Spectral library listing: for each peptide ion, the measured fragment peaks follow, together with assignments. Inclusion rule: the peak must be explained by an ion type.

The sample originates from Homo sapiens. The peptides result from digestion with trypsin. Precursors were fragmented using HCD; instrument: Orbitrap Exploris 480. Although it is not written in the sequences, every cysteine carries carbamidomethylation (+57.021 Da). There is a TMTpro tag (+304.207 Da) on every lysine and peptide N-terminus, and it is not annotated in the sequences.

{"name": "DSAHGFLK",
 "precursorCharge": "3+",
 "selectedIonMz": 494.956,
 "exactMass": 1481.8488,
 "mass": [110.071,120.080,195.087,305.214,342.156,358.188,386.698,420.240,451.319,453.279,460.232,479.278,489.263,507.272,550.315,560.298,564.403,578.309,687.373,711.471,715.370,768.492,772.392],
 "rel_int": [999,54,49,108,19,228,238,86,347,34,26,23,16,173,118,43,195,546,24,87,26,183,31],
 "assignment": ["H immonium","F immonium","internal HG","tag ion","internal HGF","b4^2","b5^2","b1","y1","y5^2","b6^2","a2","b2-18","b2","a3","b3-18","y2","b3","a4","y3","b4","y4","b5"]}
Conf.: 99%

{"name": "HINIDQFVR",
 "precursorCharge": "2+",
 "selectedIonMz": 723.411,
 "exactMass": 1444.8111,
 "mass": [110.071,120.080,158.092,175.118,305.214,414.278,442.272,513.288,549.313,555.356,664.340,669.399,891.466,897.510,1004.552],
 "rel_int": [591,303,169,796,559,252,529,155,999,155,94,142,161,238,150],
 "assignment": ["H immonium","F immonium","y1-17","y1","tag ion","a1","b1","b6^2","y4","b2","y5","b3","y7","b5","y8"]}
Conf.: 99%

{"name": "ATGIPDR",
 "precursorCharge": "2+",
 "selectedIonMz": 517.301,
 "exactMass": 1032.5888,
 "mass": [112.087,157.108,158.092,175.119,273.119,305.214,348.256,370.171,376.251,387.198,477.298,500.281,508.296,534.320,557.302,619.409,647.404,658.351,859.488],
 "rel_int": [60,29,71,999,84,82,36,359,92,172,46,23,20,316,48,195,295,74,113],
 "assignment": ["R-17 immonium","y1-18","y1-17","y1","y2-17","tag ion","a1","y3-17","b1","y3","b2","y4","p-18^2","b3","y5","a4","b4","y6","b6"]}
Conf.: 95%

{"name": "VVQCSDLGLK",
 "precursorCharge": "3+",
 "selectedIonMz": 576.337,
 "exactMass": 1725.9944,
 "mass": [203.066,228.134,286.139,305.214,345.086,363.096,376.287,404.282,451.319,503.350,564.402,603.414,621.424,631.408,734.507,763.444,791.438,849.535,860.456,878.471,993.497],
 "rel_int": [44,49,39,407,68,58,101,840,999,866,240,102,909,686,103,84,117,53,52,72,169],
 "assignment": ["internal SD","internal VQ","internal DLG","tag ion","internal CSD-18","internal CSD","a1","b1","y1","b2","y2","a3","y3","b3","y4","a4","b4","y5","b5-18","b5","b6"]}
Conf.: 99%

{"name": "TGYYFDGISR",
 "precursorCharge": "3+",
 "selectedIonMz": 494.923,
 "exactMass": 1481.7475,
 "mass": [112.087,120.081,136.075,158.092,175.119,201.123,245.124,262.150,305.214,320.124,375.234,415.229,432.256,530.256,547.282,598.350,626.346,676.344,694.351,789.407,857.413],
 "rel_int": [15,339,999,36,119,13,67,34,25,23,16,16,358,17,196,18,82,14,226,22,23],
 "assignment": ["R-17 immonium","F immonium","Y immonium","y1-17","y1","internal IS","y2-17","y2","tag ion","internal FDG","y3","y4-17","y4","y5-17","y5","a3","b3","y6-18","y6","b4","y7"]}
Conf.: 99%